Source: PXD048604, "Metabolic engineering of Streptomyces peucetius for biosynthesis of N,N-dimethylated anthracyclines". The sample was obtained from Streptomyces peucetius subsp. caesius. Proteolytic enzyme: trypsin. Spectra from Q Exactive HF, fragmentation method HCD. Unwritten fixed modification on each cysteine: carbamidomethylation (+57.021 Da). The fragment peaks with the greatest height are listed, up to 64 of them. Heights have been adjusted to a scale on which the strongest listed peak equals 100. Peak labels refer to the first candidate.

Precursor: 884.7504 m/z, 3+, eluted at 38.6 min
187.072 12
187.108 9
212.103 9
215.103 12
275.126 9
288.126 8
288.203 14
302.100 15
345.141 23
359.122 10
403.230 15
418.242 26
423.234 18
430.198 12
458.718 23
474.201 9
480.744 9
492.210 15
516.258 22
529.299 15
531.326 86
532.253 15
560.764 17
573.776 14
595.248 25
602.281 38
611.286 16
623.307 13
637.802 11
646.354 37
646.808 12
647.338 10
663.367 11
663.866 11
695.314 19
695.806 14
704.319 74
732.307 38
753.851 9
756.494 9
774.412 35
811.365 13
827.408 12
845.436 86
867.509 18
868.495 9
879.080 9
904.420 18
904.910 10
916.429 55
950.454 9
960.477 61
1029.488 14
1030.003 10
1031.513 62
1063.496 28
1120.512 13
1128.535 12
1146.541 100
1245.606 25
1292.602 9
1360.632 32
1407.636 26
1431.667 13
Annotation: 418.242 (y3 +RDK), 531.326 (y4 +I), 646.354 (y5 +D), 774.412 (y6 +Q), 845.436 (y7 +A), 423.234 (y7²⁺), 960.477 (y8 +D), 480.744 (y8²⁺), 1031.513 (y9 +A), 516.258 (y9²⁺), 1146.541 (y10 +D), 573.776 (y10²⁺), 1245.606 (y11 +V), 623.307 (y11²⁺), 1360.632 (y12 +D), 1431.667 (y13 +A), 904.420 (y17²⁺), 1029.488 (y19²⁺ +HI), 302.100 (b3 +N(deam)GE), 359.122 (b4 +G), 595.248 (b6 +VH), 732.307 (b7 +H), 916.429 (b9 +IA), 458.718 (b9²⁺), 1063.496 (b10 +F), 532.253 (b10²⁺), 1120.512 (b11 +G), 560.764 (b11²⁺), 611.286 (b12²⁺ +T), 1292.602 (b13 +A), 646.808 (b13²⁺), 1407.636 (b14 +D), 704.319 (b14²⁺), 753.851 (b15²⁺ +V), 811.365 (b16²⁺ +D), 1128.535 (y10-H2O), 602.281 (b12-H2O²⁺), 637.802 (b13-H2O²⁺), 695.314 (b14-H2O²⁺), 695.806 (b14-NH3²⁺), 879.080 (precursor-NH3³⁺), 187.072 (internal GE), 187.108 (internal DV-CO), 215.103 (internal DV), 275.126 (internal HH), 345.141 (internal GTAD)
Peptide call: N(deam)GEGVHHIAFGTADVDADAQDIRDK (confident)
Mods: deamidation on N1
Chemical formula: C111H170N34O42
Calculated monoisotopic mass: 2651.2212 Da
Bonds covered: 19 of 24
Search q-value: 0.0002
Protein: Methylmalonyl-CoA epimerase (mce, A0ABY6IBQ7)
Protein's organism: Streptomyces peucetius
Precursor neutral mass: 2651.229 Da